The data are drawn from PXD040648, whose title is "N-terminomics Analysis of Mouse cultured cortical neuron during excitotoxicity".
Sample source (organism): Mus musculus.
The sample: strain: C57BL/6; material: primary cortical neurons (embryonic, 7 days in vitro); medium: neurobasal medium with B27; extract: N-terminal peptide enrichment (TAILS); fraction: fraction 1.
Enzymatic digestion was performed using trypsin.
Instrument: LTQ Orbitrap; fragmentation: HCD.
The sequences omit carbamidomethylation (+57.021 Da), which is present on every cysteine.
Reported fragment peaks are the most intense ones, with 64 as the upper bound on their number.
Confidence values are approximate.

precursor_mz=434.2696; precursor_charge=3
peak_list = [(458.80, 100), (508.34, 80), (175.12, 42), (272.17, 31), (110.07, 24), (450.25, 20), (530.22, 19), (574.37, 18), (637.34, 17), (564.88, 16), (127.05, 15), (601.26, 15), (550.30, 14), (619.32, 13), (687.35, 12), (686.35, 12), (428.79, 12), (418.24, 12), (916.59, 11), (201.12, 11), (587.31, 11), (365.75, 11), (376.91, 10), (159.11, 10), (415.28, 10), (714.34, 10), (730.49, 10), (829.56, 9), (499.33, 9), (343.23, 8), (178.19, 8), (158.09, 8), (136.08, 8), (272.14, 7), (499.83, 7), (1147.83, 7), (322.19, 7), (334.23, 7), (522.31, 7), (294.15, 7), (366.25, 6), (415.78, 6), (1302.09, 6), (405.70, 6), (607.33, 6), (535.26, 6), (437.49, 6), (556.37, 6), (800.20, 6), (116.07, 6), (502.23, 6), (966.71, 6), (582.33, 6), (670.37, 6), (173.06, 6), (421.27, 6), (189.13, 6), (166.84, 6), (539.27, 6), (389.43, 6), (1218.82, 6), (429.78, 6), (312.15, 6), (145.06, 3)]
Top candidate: GDLVSVK(me2)K(me2)SVGR - very likely, 90%
Modifications: dimethylation on K7 and dimethylation on K8
Formula: C57H105N17O17
Intensity explained: 44%
Protein: Large ribosomal subunit protein bL9m (Mrpl9, Q99N94)
Precursor neutral mass: 1299.787 Da
Annotation: 175.12 is y1+ | 418.24 is y4+ | 574.37 is y5+ | 730.49 is y6+ | 365.75 is y6++ | 829.56 is y7+ | 415.28 is y7++ | 916.59 is y8+ | 458.80 is y8++ | 508.34 is y9++ | 564.88 is y10++ | 173.06 is b2+ | 158.09 is y1-NH3+ | 499.33 is y9-H2O++ | 499.83 is y9-NH3++ | 556.37 is y10-NH3++ | 145.06 is a2+